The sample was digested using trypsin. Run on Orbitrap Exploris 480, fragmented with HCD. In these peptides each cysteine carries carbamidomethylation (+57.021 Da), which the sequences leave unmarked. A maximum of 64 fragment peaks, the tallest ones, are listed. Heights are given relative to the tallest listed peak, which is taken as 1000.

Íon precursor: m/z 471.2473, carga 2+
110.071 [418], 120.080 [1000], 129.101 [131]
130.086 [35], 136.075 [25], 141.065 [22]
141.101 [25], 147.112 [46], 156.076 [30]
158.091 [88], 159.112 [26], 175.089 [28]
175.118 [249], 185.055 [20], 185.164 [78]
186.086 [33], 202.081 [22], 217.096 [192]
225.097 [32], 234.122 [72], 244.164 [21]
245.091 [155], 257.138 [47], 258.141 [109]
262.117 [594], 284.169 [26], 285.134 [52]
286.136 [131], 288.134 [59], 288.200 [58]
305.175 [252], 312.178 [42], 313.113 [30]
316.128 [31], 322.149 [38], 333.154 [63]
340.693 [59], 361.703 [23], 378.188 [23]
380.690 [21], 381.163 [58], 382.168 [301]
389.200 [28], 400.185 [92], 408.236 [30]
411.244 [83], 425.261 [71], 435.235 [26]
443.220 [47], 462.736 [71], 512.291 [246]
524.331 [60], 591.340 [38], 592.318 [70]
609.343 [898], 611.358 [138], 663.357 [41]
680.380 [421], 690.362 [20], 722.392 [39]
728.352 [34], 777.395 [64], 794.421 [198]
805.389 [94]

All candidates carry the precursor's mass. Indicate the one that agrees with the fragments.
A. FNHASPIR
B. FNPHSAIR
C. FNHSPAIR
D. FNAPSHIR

D = FNAPSHIR. Counting the matched b and y ions gives 6 for A, 6 for B, 6 for C and 11 for D.

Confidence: 0.99
Peak labels: imm(H) = 110.071, imm(F) = 120.080, y1-NH3 = 158.091, y1 = 175.118, int NA = 186.086, int SH = 225.097, a2 = 234.122, b2-NH3 = 245.091, b2 = 262.117, y2 = 288.200, y5 2+ = 305.175, b3-NH3 = 316.128, int PSH = 322.149, b3 = 333.154, y6 2+ = 340.693, y7-NH3 2+ = 389.200, y3-NH3 = 408.236, y3 = 425.261, int PSHI = 435.235, parent-NH3 2+ = 462.736, y4 = 512.291, y5-NH3 = 592.318, y5 = 609.343, y6-NH3 = 663.357, y6 = 680.380, y7-NH3 = 777.395, y7 = 794.421